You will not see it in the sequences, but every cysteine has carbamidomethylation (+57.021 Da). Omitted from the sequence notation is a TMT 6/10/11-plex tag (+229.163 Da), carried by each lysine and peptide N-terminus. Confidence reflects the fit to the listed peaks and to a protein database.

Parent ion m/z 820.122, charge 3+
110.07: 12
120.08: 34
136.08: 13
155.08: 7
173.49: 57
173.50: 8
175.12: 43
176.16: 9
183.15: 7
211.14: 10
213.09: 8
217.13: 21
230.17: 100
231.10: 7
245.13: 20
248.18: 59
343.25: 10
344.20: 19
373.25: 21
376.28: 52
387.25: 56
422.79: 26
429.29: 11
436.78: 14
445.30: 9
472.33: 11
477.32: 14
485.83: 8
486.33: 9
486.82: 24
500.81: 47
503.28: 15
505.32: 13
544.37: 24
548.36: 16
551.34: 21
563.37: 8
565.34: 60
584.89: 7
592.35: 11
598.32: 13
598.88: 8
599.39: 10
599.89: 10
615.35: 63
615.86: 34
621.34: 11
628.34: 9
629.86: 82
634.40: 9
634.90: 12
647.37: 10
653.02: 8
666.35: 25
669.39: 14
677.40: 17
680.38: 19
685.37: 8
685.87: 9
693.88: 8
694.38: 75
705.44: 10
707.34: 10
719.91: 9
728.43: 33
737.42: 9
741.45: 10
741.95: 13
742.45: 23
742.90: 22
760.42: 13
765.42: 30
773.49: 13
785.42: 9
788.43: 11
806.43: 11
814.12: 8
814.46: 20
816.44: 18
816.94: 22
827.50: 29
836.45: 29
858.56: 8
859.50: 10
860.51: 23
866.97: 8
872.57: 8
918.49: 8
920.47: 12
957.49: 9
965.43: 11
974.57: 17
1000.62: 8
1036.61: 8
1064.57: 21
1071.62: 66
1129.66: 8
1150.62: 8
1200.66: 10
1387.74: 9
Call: KGEVQEEEPFVLPLTER
Certainty: confident, 99%
Formula: C105[13C]8H182N24[15N]2O34
Intensity explained: 47%
Backbone bonds with an ion: 11 of 16
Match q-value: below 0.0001
Stretches of unproven order: K1-E3, P13-E16
Assignments: 120.08 (Imm-F), 175.12 (y1), 230.17 (tag ion), 344.20 (internal PFV), 387.25 (b3 2+), 436.78 (b4 2+), 500.81 (b5 2+), 565.34 (b6 2+), 598.32 (y5-NH3), 615.35 (y5), 621.34 (b7-NH3 2+), 629.86 (b7 2+), 685.37 (b8-H2O 2+), 685.87 (b8-NH3 2+), 694.38 (b8 2+), 728.43 (y6), 742.90 (b9 2+), 773.49 (b3), 814.12 (prec-H2O 3+), 814.46 (prec-NH3 3+), 816.44 (b10 2+), 816.94 (b10 2+ isotope), 827.50 (y7), 872.57 (b4), 974.57 (y8), 1000.62 (b5), 1071.62 (y9), 1129.66 (b6), 1200.66 (y10), 1387.74 (b8)

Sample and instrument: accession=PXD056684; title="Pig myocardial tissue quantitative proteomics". The sample under study is from Sus scrofa domesticus. Peptides were produced with trypsin as the protease. Instrument = Orbitrap Fusion; fragmentation = HCD.